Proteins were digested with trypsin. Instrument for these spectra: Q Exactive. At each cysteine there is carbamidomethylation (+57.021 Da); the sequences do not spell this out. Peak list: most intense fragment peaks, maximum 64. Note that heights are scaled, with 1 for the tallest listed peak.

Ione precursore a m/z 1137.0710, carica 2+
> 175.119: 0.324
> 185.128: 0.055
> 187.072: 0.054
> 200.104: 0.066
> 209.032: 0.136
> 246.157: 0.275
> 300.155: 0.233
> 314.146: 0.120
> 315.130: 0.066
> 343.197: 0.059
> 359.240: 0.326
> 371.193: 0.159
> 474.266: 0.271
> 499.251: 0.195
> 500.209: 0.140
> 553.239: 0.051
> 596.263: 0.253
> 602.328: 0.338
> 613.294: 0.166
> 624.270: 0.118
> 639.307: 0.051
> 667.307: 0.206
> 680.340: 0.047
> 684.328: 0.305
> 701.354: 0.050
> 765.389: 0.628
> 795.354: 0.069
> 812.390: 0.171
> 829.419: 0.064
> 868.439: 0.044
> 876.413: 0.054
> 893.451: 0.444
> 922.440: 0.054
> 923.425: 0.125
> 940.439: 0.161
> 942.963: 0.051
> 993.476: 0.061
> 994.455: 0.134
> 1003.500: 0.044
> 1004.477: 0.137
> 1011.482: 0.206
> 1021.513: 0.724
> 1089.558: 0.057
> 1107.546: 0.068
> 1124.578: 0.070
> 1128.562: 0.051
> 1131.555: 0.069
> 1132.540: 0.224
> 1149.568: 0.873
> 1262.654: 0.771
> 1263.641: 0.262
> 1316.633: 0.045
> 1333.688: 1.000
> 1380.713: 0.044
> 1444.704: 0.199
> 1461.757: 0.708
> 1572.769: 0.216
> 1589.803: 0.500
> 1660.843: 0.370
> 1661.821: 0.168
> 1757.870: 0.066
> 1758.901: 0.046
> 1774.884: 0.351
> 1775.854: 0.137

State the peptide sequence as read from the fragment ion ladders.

Neutral precursor mass: 2272.127 Da, from m/z 1137.0710 at charge 2+.

The y ions, taken from the C-terminus, build up from water plus a proton (19.018):
y1 175.119: +156.101 = R
y2 246.157: +71.038 = A
y3 359.240: +113.083 = L/I
y4 474.266: +115.026 = D
y5 602.328: +128.062 = Q
y6 765.389: +163.061 = Y
y7 893.451: +128.062 = Q
y8 1021.513: +128.062 = Q
y9 1149.568: +128.055 = Q
y10 1262.654: +113.086 = L/I
y11 1333.688: +71.034 = A
y12 1461.757: +128.069 = Q
y13 1589.803: +128.046 = Q
y14 1660.843: +71.040 = A
y15 1774.884: +114.041 = N
Beyond the last y ion, up to the whole peptide (MH+): 498.25 = unidentified residues

The b ions, taken from the N-terminus, build up from a proton (1.007):
b2 185.128: +184.121 = a gap that fits A + L/I (order open)
b3 300.155: +115.027 = D
b4 371.193: +71.038 = A
b5 499.251: +128.058 = Q
b6 613.294: +114.043 = N
b7 684.328: +71.034 = A
b8 812.390: +128.062 = Q
b9 940.439: +128.049 = Q
b10 1011.482: +71.043 = A
b11 1124.578: +113.096 = L/I

Partial sequence: [gap 184.121]DAQNAQQALQQQYQDLAR. Mass does not tell L from I, so L stands for either.

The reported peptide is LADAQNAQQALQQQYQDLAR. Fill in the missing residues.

LA weighs 184.121, for the gap of 184.121.
Its calculated mass is 2272.120 Da, and the precursor gives 2272.127.

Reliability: high
Fragment annotation: 175.119 [y1], 246.157 [y2], 359.240 [y3], 474.266 [y4], 602.328 [y5], 765.389 [y6], 893.451 [y7], 1021.513 [y8], 1149.568 [y9], 1262.654 [y10], 1333.688 [y11], 1461.757 [y12], 1589.803 [y13], 1660.843 [y14], 1774.884 [y15], 185.128 [b2], 300.155 [b3], 371.193 [b4], 499.251 [b5], 613.294 [b6], 684.328 [b7], 812.390 [b8], 940.439 [b9], 1011.482 [b10], 1124.578 [b11], 876.413 [y7-NH3], 1003.500 [y8-H2O], 1004.477 [y8-NH3], 1131.555 [y9-H2O], 1132.540 [y9-NH3], 1444.704 [y12-NH3], 1572.769 [y13-NH3], 1757.870 [y15-NH3], 942.963 [y16-H2O^2], 596.263 [b6-NH3], 667.307 [b7-NH3], 795.354 [b8-NH3], 922.440 [b9-H2O], 923.425 [b9-NH3], 993.476 [b10-H2O], 994.455 [b10-NH3], 1107.546 [b11-NH3], 343.197 [a4], 1128.562 [prec-NH3^2], 187.072 [int(AD)], 200.104 [int(AQ)], 314.146 [int(AQN)], 315.130 [int(DAQ)]